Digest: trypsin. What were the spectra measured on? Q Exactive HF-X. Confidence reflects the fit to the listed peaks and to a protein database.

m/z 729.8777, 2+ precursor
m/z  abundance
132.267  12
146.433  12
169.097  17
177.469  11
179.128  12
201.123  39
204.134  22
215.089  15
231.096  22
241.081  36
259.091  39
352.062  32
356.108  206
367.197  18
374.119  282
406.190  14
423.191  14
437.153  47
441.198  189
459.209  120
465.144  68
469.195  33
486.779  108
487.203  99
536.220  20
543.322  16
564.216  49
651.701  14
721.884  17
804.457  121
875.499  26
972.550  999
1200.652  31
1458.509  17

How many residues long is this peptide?
The peptide is 13 residues long.

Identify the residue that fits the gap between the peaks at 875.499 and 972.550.
The difference is 97.051, which corresponds to proline (P), residue mass 97.053.

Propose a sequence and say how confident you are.
1. EEDIPAPLNLYGK, 99%

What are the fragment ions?
y_9 at 972.550; b_3 at 374.119; b_3-H2O at 356.108; y_7 at 804.457; a_4 at 459.209; y_9++ at 486.779; b_4 at 487.203; b_2 at 259.091; b_2-H2O at 241.081; b_4-H2O at 469.195; y_11 at 1200.652; y_8 at 875.499; a_2 at 231.096; y_2 at 204.134; y_3 at 367.197; internal PA at 169.097; y_10++ at 543.322

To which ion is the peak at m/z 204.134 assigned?
You are looking at y_2 at m/z 204.134, which corresponds to the last 2 residues (GK), charge 1+.